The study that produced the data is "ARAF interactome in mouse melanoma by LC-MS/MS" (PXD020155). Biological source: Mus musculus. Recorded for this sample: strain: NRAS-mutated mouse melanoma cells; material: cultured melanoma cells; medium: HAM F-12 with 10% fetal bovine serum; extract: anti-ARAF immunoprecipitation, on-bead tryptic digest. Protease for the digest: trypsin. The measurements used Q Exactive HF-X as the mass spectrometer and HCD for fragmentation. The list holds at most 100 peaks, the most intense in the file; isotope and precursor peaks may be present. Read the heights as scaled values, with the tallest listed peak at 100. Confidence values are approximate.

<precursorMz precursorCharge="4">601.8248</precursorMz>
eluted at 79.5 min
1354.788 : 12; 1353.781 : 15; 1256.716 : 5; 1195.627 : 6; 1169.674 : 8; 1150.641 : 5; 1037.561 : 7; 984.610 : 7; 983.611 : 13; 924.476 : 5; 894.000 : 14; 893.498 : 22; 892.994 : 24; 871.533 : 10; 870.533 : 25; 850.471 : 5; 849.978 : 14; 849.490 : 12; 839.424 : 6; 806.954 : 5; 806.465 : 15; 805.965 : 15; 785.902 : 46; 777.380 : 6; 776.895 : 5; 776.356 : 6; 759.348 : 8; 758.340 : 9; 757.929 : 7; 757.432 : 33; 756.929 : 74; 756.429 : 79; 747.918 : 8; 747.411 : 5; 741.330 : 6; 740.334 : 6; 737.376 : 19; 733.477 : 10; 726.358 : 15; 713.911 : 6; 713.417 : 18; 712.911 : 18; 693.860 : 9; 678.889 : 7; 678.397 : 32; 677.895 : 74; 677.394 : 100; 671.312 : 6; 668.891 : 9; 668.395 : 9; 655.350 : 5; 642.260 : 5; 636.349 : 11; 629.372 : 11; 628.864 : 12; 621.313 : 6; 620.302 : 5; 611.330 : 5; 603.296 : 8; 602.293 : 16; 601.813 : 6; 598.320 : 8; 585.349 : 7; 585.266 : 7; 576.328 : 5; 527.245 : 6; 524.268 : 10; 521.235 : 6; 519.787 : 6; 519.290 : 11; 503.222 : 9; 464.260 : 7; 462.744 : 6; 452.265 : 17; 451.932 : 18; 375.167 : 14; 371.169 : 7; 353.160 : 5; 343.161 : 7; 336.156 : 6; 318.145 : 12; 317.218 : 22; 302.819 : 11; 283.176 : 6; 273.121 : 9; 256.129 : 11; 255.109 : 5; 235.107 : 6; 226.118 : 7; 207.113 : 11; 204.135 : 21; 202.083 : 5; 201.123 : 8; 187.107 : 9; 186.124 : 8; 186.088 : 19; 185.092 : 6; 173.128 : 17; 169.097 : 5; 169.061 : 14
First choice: ANSFTVSSVSAPSWLHRFIIGK, firm
Modified residues: none | Elemental formula: C111H170N30O30 | From protein: Vigilin (Hdlbp, Q8VDJ3) | Taxon: Mus musculus | Measured neutral mass: 2403.270 Da | Residues the ladder does not order: A1-N2, F4-T5, R17-I19, G21-K22
Peak labels:
169.061,b2-NH3
169.097,int AP
173.128,int TV-CO
185.092,int PS
186.088,b2
186.124,y2-H2O
187.107,y2-NH3
201.123,int TV
202.083,int NS
204.135,y2
207.113,int SF-CO
235.107,int SF
255.109,b3-H2O
256.129,int SAP
273.121,b3
317.218,y3
318.145,int SFT-H2O
336.156,int SFT
343.161,int SAPS
353.160,int PSW-H2O
371.169,int PSW
451.932,y11+++
452.265,y11+++ isotope
503.222,b5-H2O
521.235,b5
585.349,y9++
620.302,b6
621.313,int PSWLH
628.864,y10++
668.395,y11-H2O++
668.891,y11-NH3++
677.394,y11++
677.895,y11++ isotope
678.397,y11++ 2nd isotope
712.911,y12++
713.417,y12++ isotope
733.477,y6
747.918,y13-NH3++
756.429,y13++
756.929,y13++ isotope
757.432,y13++ 2nd isotope
757.929,y13++ 3rd isotope
776.356,b8-H2O
805.965,y14++
806.465,y14++ isotope
849.490,y15++
870.533,y7
871.533,y7 isotope
892.994,y16++
893.498,y16++ isotope
894.000,y16++ 2nd isotope
983.611,y8
984.610,y8 isotope
1256.716,y10
1353.781,y11
1354.788,y11 isotope